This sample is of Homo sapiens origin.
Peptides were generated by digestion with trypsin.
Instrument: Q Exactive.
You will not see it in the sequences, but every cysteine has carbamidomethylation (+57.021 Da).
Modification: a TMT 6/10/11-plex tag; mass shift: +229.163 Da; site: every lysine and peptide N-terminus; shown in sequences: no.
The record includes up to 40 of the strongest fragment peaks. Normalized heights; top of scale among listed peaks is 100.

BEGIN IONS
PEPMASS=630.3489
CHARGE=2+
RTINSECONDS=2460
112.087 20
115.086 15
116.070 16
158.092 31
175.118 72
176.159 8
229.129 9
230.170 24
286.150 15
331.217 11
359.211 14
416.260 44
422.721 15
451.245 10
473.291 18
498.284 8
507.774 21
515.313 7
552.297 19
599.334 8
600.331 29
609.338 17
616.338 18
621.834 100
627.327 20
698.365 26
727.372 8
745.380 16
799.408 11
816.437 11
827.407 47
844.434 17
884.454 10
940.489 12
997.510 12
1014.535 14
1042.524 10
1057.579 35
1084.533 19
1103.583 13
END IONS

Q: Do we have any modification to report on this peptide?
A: No.

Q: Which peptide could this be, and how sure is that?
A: EREAELGAR
Estimated confidence: firm

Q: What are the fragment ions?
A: precursor-NH3^2 at 621.834; y1 at 175.118; b5-NH3 at 827.407; y4 at 416.260; y1-NH3 at 158.092; b4-NH3 at 698.365; cleaved tag at 230.170; b7^2 at 507.774; immonium R-NH3 at 112.087; b3-NH3 at 627.327; y6 at 616.338; b5 at 844.434; y7 at 745.380; b5^2 at 422.721; y3-NH3 at 286.150; b7 at 1014.535; b1 at 359.211; b7-NH3 at 997.510; b6-NH3 at 940.489; a1 at 331.217; a5 at 816.437; y8-NH3 at 884.454; y8^2 at 451.245; y2-NH3 at 229.129; y7-H2O at 727.372; b2-NH3 at 498.284; b2 at 515.313

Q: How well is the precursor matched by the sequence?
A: Against the calculated m/z of 630.3489, the error is 0.0 ppm.

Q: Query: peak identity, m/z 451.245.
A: The signal at m/z 451.245 corresponds to y8^2, namely the last 8 residues (REAELGAR), charge 2+.

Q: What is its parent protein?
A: Polyadenylate-binding protein 1 (PABPC1, P11940), residues 178 to 186 (other genes whose proteins hold it: 2).